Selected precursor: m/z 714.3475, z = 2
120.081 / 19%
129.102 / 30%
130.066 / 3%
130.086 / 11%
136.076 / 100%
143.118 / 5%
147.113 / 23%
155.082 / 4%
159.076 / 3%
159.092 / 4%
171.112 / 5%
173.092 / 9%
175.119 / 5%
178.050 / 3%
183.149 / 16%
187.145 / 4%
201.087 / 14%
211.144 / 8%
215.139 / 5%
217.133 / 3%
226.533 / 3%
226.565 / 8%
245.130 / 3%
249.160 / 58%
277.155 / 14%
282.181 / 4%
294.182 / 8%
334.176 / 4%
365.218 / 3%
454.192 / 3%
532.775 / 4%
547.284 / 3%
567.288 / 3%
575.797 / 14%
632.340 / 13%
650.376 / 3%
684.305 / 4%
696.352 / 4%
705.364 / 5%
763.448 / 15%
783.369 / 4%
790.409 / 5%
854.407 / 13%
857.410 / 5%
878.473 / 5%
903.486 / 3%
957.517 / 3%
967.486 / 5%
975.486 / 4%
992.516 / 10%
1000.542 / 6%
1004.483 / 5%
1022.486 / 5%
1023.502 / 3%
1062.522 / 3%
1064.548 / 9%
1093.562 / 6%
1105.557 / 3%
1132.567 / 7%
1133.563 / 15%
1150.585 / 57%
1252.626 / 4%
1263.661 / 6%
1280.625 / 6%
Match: AEYPIAVEM(ox)FNK, confident, 98%
Chemical formula: C65H98N14O20S
Mass error: +0.1 ppm
Matched intensity: 41%
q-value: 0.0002
Protein match: NADH:ubiquinone oxidoreductase, NADH-binding (51 kD) subunit (Ferpe_0861, H9UBT2)
Organism: Fervidobacterium pennivorans
Order not fixed by the main ion series: A1-E2, E8-N11
Peak labels:
120.081 / 19% <immonium F>
129.102 / 30% <y1-H2O>
130.066 / 3% <?>
130.086 / 11% <y1-NH3>
136.076 / 100% <immonium Y>
143.118 / 5% <?>
147.113 / 23% <y1>
155.082 / 4% <?>
159.076 / 3% <?>
159.092 / 4% <?>
171.112 / 5% <?>
173.092 / 9% <a2>
175.119 / 5% <?>
178.050 / 3% <?>
183.149 / 16% <?>
187.145 / 4% <?>
201.087 / 14% <b2>
211.144 / 8% <?>
215.139 / 5% <?>
217.133 / 3% <?>
226.533 / 3% <?>
226.565 / 8% <?>
245.130 / 3% <?>
249.160 / 58% <?>
277.155 / 14% <?>
282.181 / 4% <internal PIA>
294.182 / 8% <?>
334.176 / 4% <?>
365.218 / 3% <?>
454.192 / 3% <?>
532.775 / 4% <y9 2+>
547.284 / 3% <?>
567.288 / 3% <?>
575.797 / 14% <?>
632.340 / 13% <?>
650.376 / 3% <?>
684.305 / 4% <y5>
696.352 / 4% <?>
705.364 / 5% <?>
763.448 / 15% <?>
783.369 / 4% <y6>
790.409 / 5% <y7-CH4SO>
854.407 / 13% <y7>
857.410 / 5% <?>
878.473 / 5% <?>
903.486 / 3% <?>
957.517 / 3% <?>
967.486 / 5% <y8>
975.486 / 4% <?>
992.516 / 10% <?>
1000.542 / 6% <y9-CH4SO>
1004.483 / 5% <?>
1022.486 / 5% <?>
1023.502 / 3% <?>
1062.522 / 3% <?>
1064.548 / 9% <y9>
1093.562 / 6% <?>
1105.557 / 3% <?>
1132.567 / 7% <?>
1133.563 / 15% <?>
1150.585 / 57% <?>
1252.626 / 4% <?>
1263.661 / 6% <?>
1280.625 / 6% <?>

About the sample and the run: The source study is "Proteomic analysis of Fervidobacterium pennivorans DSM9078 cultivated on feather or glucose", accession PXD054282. This one is from Fervidobacterium pennivorans DSM 9078. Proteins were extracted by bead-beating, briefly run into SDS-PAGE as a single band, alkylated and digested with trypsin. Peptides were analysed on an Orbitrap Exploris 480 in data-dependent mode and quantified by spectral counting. Protein cleavage by trypsin. Source instrument: Orbitrap Exploris 480.